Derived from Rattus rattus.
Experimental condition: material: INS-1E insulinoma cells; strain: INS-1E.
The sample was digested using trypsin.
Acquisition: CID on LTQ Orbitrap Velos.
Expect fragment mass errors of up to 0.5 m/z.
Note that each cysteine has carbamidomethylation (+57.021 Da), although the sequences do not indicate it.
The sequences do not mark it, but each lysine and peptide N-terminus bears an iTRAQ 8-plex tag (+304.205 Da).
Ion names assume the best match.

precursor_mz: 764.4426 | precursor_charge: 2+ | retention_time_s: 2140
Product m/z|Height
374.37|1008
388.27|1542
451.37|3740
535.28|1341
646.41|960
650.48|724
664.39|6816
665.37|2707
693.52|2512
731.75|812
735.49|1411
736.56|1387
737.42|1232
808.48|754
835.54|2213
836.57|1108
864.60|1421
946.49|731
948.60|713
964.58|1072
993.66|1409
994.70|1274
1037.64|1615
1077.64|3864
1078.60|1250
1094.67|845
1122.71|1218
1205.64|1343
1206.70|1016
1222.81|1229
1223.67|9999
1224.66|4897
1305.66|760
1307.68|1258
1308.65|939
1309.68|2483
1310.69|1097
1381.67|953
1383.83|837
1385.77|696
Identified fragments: 1077.64 (b8) | 451.37 (y1) | 693.52 (y3) | 835.54 (b6) | 1037.64 (y7) | 1078.60 (b8 isotope) | 836.57 (b6 isotope) | 808.48 (y4) | 948.60 (b7)
Best candidate: SVSAADLEK
Assignment confidence: highly likely, 85%
Competing matches: TEEVSNLK (less likely, 5%)
Chemical formula: C52[13C]14H114N16[15N]2O22 | Calculated monoisotopic mass: 1526.8765 Da | Error: -3.9 ppm | Intensity explained: 24% | Cleavages seen: 5 of 8 | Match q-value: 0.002 | Source protein: Katanin p60 ATPase-containing subunit A-like 1 (Katnal1, Q5XIK7)